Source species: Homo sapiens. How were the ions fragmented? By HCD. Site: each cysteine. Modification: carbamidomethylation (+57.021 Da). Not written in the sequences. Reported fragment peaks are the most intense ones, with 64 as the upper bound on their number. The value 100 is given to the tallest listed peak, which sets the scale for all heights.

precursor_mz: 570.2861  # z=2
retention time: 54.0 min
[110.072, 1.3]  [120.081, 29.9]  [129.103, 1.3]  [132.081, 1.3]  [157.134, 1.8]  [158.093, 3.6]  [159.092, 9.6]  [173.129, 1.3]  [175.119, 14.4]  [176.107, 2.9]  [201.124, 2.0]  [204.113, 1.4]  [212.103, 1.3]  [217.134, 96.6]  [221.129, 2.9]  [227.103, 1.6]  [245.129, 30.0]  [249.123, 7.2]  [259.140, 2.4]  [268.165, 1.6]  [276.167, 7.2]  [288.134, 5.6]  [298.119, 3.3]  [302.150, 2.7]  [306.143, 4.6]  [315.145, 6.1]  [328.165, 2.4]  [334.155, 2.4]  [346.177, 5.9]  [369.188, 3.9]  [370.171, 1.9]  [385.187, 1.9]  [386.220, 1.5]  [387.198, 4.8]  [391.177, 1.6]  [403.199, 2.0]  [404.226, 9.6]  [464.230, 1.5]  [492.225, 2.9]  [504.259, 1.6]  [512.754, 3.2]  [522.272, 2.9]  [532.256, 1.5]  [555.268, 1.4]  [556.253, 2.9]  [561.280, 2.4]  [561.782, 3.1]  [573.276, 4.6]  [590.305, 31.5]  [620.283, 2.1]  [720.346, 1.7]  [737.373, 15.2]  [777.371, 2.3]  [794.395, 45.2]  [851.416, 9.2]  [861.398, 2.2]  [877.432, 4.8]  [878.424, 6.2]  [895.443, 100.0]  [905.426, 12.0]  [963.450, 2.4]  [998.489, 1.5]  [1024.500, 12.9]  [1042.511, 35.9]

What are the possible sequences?
PFTGFWQTR (very high, 99%)

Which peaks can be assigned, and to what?
imm. F = 120.081; y1-NH3 = 158.093; imm. W = 159.092; y1 = 175.119; a2 = 217.134; int(FT-CO) = 221.129; b2 = 245.129; int(FT) = 249.123; y2-NH3 = 259.140; y2 = 276.167; int(FTG-H2O) = 288.134; int(FTG) = 306.143; int(WQ) = 315.145; b3-H2O = 328.165; int(FW) = 334.155; b3 = 346.177; y5++ = 369.188; b4-H2O = 385.187; y3-NH3 = 387.198; int(GFW) = 391.177; b4 = 403.199; y3 = 404.226; int(TGFW) = 492.225; y8-H2O++ = 512.754; b5-H2O = 532.256; precursor-H2O++ = 561.280; precursor-H2O++ isotope = 561.782; y4-NH3 = 573.276; y4 = 590.305; y5-NH3 = 720.346; y5 = 737.373; y6-NH3 = 777.371; y6 = 794.395; y7-H2O = 877.432; y7-NH3 = 878.424; y7 = 895.443; y8-H2O = 1024.500; y8 = 1042.511